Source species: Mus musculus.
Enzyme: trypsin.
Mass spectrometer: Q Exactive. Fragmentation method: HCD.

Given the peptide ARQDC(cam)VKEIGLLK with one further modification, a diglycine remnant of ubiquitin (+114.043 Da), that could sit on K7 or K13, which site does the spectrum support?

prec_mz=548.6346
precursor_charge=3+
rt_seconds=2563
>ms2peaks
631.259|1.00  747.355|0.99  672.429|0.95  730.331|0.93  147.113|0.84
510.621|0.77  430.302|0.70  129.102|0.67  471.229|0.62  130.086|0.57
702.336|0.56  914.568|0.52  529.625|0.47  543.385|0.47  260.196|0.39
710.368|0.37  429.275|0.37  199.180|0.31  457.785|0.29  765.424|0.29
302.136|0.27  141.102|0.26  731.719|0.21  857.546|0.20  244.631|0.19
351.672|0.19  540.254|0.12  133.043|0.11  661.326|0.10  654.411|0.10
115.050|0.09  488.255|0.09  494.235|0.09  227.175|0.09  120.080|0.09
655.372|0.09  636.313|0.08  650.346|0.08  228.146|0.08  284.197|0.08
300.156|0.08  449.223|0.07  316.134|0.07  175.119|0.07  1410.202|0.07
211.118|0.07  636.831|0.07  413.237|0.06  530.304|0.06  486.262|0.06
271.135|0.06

Site = K7; peptide = ARQDC(cam)VK(gg)EIGLLK. Checked against y1 at 147.113, y4 at 430.302 and y6 at 672.429: K7 fits, no fit for K13.

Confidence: 99%
Fragment annotation: 631.259 b5, 672.429 y6, 730.331 b6, 147.113 y1, 430.302 y4, 129.102 y1-18, 471.229 b4, 130.086 y1-17, 702.336 a6, 914.568 y7, 543.385 y5, 260.196 y2, 199.180 int(LL-28), 457.785 y7^2, 133.043 Imm-C(cam), 654.411 y6-18, 227.175 int(LL), 636.313 b10^2, 228.146 b2, 284.197 int(IGL), 300.156 int(EIG), 316.134 b5^2, 211.118 b2-17, 413.237 int(EIGL)